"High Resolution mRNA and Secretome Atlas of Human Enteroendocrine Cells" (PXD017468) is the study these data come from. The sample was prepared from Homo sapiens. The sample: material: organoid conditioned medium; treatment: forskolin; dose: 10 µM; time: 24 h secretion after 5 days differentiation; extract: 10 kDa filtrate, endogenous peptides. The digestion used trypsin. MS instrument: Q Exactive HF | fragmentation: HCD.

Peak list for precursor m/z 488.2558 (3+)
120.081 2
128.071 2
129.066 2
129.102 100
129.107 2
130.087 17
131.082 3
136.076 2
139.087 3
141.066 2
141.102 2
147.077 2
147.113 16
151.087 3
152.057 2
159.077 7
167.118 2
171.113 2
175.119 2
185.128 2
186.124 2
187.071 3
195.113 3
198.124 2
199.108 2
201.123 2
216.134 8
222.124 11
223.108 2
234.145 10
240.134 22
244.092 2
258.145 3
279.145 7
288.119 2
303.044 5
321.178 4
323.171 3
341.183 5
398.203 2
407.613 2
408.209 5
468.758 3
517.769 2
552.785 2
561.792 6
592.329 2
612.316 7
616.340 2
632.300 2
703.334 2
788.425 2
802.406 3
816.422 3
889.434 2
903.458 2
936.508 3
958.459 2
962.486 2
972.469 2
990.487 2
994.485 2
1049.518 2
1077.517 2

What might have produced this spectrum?
(pyro)-QKTGETSRALSSSK
Match confidence: 99%

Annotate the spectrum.
y_1-H2O at 129.102 | b_2 at 240.134 | y_1-NH3 at 130.087 | y_1 at 147.113 | b_2-H2O at 222.124 | y_2 at 234.145 | y_2-H2O at 216.134 | y_12^2 at 612.316 | y_11^2 at 561.792 | b_3 at 341.183 | y_4 at 408.209 | y_3 at 321.178 | b_3-H2O at 323.171 | y_9^2 at 468.758 | y_9 at 936.508 | internal TGE at 288.119 | b_2-NH3 at 223.108 | y_6 at 592.329 | b_4 at 398.203 | y_11-H2O^2 at 552.785